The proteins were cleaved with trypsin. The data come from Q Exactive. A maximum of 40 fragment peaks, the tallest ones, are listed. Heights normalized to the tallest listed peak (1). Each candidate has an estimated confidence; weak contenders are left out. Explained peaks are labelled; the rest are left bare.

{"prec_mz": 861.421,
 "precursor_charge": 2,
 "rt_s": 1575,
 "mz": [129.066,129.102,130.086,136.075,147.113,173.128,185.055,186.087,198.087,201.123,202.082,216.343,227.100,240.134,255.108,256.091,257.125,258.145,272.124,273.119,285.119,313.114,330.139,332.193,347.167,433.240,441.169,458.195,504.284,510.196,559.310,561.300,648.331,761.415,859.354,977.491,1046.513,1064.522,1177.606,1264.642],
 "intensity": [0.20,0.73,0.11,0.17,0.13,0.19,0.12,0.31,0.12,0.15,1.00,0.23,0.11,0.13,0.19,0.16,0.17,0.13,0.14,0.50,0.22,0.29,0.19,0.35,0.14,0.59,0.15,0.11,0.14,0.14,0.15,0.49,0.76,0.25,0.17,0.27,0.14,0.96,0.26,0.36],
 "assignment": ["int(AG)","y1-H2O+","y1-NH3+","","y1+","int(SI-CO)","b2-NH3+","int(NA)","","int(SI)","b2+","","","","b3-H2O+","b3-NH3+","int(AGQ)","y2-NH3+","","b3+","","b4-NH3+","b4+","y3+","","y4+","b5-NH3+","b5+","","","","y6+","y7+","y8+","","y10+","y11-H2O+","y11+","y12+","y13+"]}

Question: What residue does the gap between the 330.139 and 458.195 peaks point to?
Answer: Taking the difference yields 128.056, in agreement with glutamine (Q), residue mass 128.059.

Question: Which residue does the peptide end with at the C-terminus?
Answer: The residue is lysine (K).

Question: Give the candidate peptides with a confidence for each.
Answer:
- SNAGQSISDTLSGATGQK (99%)